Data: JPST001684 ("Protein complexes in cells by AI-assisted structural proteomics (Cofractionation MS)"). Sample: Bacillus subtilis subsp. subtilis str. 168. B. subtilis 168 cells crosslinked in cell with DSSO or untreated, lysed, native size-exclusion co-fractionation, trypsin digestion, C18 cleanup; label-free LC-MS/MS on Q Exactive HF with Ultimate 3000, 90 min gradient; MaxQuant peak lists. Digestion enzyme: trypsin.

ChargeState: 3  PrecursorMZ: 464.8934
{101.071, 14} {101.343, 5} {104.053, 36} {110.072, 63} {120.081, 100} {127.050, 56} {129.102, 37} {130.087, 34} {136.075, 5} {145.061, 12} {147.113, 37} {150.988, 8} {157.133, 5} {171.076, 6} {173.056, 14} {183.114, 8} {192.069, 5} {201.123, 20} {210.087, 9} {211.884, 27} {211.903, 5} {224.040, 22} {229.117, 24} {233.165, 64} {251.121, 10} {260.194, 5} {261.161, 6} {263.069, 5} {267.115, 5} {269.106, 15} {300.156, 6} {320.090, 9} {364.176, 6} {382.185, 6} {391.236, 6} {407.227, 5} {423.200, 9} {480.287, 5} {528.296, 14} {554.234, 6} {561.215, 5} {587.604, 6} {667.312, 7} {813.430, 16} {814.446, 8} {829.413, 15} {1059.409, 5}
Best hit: GDM(ox)FIDAVHMLK [secure]
Elemental formula: C61H97N15O18S2
Monoisotopic mass: 1391.6577 Da
Error: +0.4 ppm
Matched intensity: 67%
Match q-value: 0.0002
Protein: UDP-N-acetylmuramoylalanine--D-glutamate ligase (murD, Q03522)
Taxon: Bacillus subtilis
Neutral mass: 1391.658 Da
Residues whose order the peaks leave open: G1-D2, F4-I5, D6-V8
Peak identities: imm. M (104.053), imm. H (110.072), imm. F (120.081), y(1)-H2O (129.102), y(1)-NH3 (130.087), a(2) (145.061), y(1) (147.113), b(2) (173.056), internal ID-CO (201.123), internal ID (229.117), internal FI-CO (233.165), y(2) (260.194), internal FI (261.161), internal DM(ox) (263.069), internal HM (269.106), internal IDA (300.156), b(3) (320.090), y(3) (391.236), internal DAVH (423.200), y(4) (528.296), y(7) (813.430)